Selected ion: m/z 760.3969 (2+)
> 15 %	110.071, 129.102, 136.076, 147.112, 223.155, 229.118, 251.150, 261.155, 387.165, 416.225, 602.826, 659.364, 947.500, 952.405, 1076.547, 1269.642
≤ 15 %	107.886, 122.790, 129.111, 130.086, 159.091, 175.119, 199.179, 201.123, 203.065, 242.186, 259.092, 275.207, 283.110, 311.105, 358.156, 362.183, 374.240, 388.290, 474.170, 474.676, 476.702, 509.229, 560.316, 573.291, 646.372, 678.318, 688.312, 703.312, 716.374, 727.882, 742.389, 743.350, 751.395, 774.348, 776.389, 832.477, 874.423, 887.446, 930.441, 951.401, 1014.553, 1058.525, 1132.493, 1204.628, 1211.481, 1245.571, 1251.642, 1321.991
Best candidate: SDLKEDSVEELKK
Confidence: firm
Other possibilities: -
Molecular formula: C64H110N16O26 | Bonds covered: 9 of 12 | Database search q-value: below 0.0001 | Neutral mass: 1518.779 Da | Order not shown by the fragments: S1-D2, S7-V8
Ion assignments: 129.10 = y1-H2O | 1076.55 = y9 | 659.36 = y11++ | 947.50 = y8 | 602.83 = y10++ | 147.11 = y1 | 1204.63 = y10 | 832.48 = y7 | 275.21 = y2 | 130.09 = y1-NH3 | 751.40 = prec-H2O++ | 388.29 = y3 | 688.31 = b6 | 1132.49 = b10 | 203.07 = b2 | 874.42 = b8 | 573.29 = b5 | 1245.57 = b11 | 1058.53 = y9-H2O | 646.37 = y5

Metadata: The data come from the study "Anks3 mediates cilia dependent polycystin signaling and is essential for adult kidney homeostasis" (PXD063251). The sample was sourced from Mus musculus. Recorded for this sample: strain: Pkd1 flox/flox; Pax8rtTA; TetOCre; material: primary kidney cell culture; extract: anti-Anks3 immunoprecipitate, 75 kDa gel band. enzyme=trypsin. Instrument | Q Exactive Plus.